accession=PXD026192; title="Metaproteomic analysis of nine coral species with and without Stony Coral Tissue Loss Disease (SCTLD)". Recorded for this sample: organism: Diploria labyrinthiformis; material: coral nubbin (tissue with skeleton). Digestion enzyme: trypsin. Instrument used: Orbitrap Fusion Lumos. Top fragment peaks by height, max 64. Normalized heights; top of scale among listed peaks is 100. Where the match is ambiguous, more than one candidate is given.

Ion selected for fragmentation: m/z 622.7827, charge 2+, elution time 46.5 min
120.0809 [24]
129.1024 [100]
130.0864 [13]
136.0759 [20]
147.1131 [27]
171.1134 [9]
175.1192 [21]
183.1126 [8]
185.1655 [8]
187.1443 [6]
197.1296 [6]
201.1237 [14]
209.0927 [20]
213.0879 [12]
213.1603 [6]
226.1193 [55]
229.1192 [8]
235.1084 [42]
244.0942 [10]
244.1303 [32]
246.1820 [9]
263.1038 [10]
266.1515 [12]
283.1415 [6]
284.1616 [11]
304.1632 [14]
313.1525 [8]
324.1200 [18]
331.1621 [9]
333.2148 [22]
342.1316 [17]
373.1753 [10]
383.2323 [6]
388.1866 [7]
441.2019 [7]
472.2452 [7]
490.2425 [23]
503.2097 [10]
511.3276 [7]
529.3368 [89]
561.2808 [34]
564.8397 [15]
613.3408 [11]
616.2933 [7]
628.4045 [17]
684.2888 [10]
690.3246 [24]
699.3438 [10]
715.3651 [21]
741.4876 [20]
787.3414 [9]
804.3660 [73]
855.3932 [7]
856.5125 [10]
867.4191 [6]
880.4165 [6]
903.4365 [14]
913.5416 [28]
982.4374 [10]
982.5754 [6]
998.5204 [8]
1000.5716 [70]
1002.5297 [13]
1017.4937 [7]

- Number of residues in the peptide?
  Length: 10 residues.

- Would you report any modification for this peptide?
  Yes. The peptide carries the following: cyclisation to pyroglutamate on the N-terminus.

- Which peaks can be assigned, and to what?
  175.1192 = y(1); 304.1632 = y(2); 490.2425 = y(3); 561.2808 = y(4); 690.3246 = y(5); 804.3660 = y(6); 903.4365 = y(7); 213.0879 = b(2); 342.1316 = b(3); 441.2019 = b(4); 684.2888 = b(6); 787.3414 = y(6)-NH3; 324.1200 = b(3)-H2O

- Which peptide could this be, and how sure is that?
  #1 (-17.03)-QTEVNEAWER, probability 99%